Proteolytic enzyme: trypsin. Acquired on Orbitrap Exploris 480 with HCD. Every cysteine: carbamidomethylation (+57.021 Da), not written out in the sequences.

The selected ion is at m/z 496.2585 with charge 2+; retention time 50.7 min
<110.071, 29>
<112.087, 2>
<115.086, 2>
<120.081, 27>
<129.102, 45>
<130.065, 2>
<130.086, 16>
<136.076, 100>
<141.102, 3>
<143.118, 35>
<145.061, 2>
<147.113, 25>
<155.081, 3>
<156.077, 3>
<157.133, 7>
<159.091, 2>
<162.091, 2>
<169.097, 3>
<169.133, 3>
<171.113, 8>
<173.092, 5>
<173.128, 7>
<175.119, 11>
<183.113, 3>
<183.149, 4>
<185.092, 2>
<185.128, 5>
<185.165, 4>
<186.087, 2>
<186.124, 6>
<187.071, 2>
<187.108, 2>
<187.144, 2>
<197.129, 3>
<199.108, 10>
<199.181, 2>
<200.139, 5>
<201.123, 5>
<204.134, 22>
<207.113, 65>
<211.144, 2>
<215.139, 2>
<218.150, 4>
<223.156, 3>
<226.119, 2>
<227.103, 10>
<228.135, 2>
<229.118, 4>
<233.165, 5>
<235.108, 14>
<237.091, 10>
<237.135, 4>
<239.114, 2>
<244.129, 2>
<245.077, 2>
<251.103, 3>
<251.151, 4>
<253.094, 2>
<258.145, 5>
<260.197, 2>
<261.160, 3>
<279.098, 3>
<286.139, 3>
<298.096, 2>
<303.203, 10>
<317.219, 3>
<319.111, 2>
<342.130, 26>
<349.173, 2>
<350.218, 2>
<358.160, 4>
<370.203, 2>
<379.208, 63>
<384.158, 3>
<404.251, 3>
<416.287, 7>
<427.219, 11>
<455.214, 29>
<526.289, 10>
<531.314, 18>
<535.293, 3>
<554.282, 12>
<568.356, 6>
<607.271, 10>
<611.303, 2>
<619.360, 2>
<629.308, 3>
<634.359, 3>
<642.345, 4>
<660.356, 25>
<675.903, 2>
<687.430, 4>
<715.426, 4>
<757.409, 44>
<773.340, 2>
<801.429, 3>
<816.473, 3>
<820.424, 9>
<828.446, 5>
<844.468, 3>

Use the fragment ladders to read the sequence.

The precursor at m/z 496.2585 with charge 2+ has a neutral mass of 990.502 Da.

Beginning at water plus a proton (19.018), read the y ions from the C-terminus:
y1 147.113: +128.095 = K
y2 204.134: +57.021 = G
y3 303.203: +99.069 = V
y4 416.287: +113.084 = L/I
y5 531.314: +115.027 = D
y6 660.356: +129.042 = E
y7 757.409: +97.053 = P
y8 828.446: +71.037 = A
From the final y ion to the whole peptide (MH+): 163.06 = Y

Peptide: YAPEDLVGK | calculated mass: 990.502 Da. The steps do not tell L from I, so the letters chosen there are not shown by the ladders.

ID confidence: very strong, 99%
Peak labels:
147.113,y1 +K
204.134,y2 +G
303.203,y3 +V
416.287,y4 +L
531.314,y5 +D
660.356,y6 +E
757.409,y7 +P
379.208,y7++
828.446,y8 +A
235.108,b2 +YA
129.102,y1-H2O
130.086,y1-NH3
186.124,y2-H2O
187.108,y2-NH3
642.345,y6-H2O
370.203,y7-H2O++
207.113,a2
141.102,int(AP-CO)
169.097,int(AP)
199.108,int(PE-CO)
201.123,int(DL-CO)
227.103,int(PE)
229.118,int(DL)
245.077,int(ED)
342.130,int(PED)
358.160,int(EDL)
455.214,int(PEDL)
554.282,int(PEDLV)
611.303,int(PEDLVG)
136.076,imm Y